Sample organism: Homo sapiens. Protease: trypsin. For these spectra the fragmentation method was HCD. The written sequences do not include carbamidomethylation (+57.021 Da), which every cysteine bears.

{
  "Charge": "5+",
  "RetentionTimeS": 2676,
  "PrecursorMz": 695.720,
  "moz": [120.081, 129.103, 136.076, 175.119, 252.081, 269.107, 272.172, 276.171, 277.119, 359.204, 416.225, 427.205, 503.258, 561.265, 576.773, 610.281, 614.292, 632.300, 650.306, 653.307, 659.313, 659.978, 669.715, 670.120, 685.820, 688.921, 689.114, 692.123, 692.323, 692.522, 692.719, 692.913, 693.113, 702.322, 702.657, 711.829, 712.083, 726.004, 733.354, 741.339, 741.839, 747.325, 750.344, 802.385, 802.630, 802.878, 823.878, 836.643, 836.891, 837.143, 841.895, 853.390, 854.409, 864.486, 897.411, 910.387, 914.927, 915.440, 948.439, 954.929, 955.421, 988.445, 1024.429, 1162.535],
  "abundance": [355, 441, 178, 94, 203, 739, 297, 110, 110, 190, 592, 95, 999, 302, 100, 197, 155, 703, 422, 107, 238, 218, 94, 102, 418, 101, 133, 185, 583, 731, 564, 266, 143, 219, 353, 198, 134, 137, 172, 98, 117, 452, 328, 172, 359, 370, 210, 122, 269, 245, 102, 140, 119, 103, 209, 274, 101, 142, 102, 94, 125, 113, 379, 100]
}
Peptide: MHLREGEFEKAHTDFFEAFKNYDESGSPR
Estimated probability: 0.99
Next best: -
Elemental formula: C154H220N42O49S | Calculated mass: 3473.5735 Da | Share of listed intensity explained: 72% | Backbone bonds with an ion: 19 of 28 | Species: Homo sapiens | Measured neutral mass: 3473.564 Da
Fragment assignments: 175.119 y1 | 272.172 y2 | 359.204 y3 | 416.225 y4 | 503.258 y5 | 632.300 y6 | 747.325 y7 | 910.387 y8 | 1024.429 y9 | 576.773 y10²⁺ | 650.306 y11²⁺ | 685.820 y12²⁺ | 750.344 y13²⁺ | 823.878 y14²⁺ | 897.411 y15²⁺ | 954.929 y16²⁺ | 269.107 b2 | 853.390 b7 | 427.205 b7²⁺ | 733.354 b12²⁺ | 561.265 b14³⁺ | 914.927 b15²⁺ | 610.281 b15³⁺ | 659.313 b16³⁺ | 702.322 b17³⁺ | 726.004 b18³⁺ | 948.439 b23³⁺ | 614.292 y6-H2O | 741.339 y13-H2O²⁺ | 741.839 y13-NH3²⁺ | 692.123 prec-H2O⁵⁺ | 692.323 prec-NH3⁵⁺ | 276.171 int FK | 277.119 int EF | 120.081 F immonium | 136.076 Y immonium | 692.522 prec-NH3⁵⁺ M+1 | 692.719 prec-NH3⁵⁺ M+2 | 702.657 b17³⁺ M+1